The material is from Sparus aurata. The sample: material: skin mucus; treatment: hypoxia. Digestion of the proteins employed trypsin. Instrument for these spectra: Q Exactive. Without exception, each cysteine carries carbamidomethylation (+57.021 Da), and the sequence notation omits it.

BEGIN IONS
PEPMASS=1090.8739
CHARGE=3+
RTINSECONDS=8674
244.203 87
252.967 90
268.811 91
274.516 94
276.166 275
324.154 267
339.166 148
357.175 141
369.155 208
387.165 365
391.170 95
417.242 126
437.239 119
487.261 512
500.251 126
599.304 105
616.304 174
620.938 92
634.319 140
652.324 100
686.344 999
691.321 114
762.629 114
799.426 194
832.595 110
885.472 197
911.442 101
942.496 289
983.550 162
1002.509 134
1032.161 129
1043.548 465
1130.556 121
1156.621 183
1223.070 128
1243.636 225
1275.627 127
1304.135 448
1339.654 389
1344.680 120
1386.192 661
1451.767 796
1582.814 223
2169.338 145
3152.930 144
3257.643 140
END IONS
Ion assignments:
487.261  y5
616.304  y6 +E
885.472  y9 +GLV
942.496  y10 +G
1043.548  y11 +T
1156.621  y12 +L
1386.192  y25²⁺
387.165  b3 +EAW
500.251  b4 +L
369.155  b3-H2O
Potential peptides:
1. EAWLPYEAGNRFLEFQYLTGGLVEPGTGR [0.90]
PTMs: none
Molecular formula: C151H220N38O44
Mass error: -4.5 ppm
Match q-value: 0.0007
Organism: Sparus aurata
Precursor neutral mass: 3269.600 Da
Order not fixed by the main ion series: E1-W3, P5-Y17, G21-V23, P25-R29